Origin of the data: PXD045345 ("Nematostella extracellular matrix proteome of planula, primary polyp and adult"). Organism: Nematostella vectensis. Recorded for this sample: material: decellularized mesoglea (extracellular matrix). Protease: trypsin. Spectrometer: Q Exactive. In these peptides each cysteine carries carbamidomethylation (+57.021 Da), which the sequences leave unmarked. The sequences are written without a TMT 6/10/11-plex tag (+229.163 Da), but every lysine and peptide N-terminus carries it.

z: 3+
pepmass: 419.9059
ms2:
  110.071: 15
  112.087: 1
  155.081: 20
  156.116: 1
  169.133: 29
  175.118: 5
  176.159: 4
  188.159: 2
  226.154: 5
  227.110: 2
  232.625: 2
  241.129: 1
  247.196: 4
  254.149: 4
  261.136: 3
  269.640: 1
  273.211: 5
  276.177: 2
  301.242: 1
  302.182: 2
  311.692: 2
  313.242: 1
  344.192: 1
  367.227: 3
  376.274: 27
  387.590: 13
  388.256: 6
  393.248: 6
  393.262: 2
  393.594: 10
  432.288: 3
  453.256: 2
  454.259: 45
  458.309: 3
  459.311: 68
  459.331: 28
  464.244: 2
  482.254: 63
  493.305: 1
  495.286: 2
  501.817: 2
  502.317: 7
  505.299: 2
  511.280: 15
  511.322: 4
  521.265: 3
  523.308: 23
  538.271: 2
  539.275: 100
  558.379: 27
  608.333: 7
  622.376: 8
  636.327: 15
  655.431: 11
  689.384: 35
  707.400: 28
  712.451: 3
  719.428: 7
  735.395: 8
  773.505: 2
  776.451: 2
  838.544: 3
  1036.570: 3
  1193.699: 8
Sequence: DHGPVM(+15.99)K
Estimated confidence: 98%
Alternative assignments: nothing close
PTMs: oxidation on M6 | Formula: C49[13C]8H94N12[15N]2O15S | Intensity explained: 71% | Backbone bonds with an ion: 5 of 6 | Species: Nematostella vectensis | Measured neutral mass: 1256.696 Da
Peak labels: 110.071 [imm(H)]; 155.081 [GP internal]; 232.625 [b2-H2O++]; 254.149 [GPV internal]; 261.136 [b3-H2O++]; 311.692 [y3++]; 376.274 [y1+]; 454.259 [a2+]; 459.311 [y2-CH4SO+]; 464.244 [b2-H2O+]; 482.254 [b2+]; 505.299 [y2-H2O+]; 511.280 [a3+]; 521.265 [b3-H2O+]; 523.308 [y2+]; 539.275 [b3+]; 558.379 [y3-CH4SO+]; 608.333 [a4+]; 622.376 [y3+]; 636.327 [b4+]; 655.431 [y4-CH4SO+]; 707.400 [a5+]; 712.451 [y5-CH4SO+]; 719.428 [y4+]; 735.395 [b5+]; 776.451 [y5+]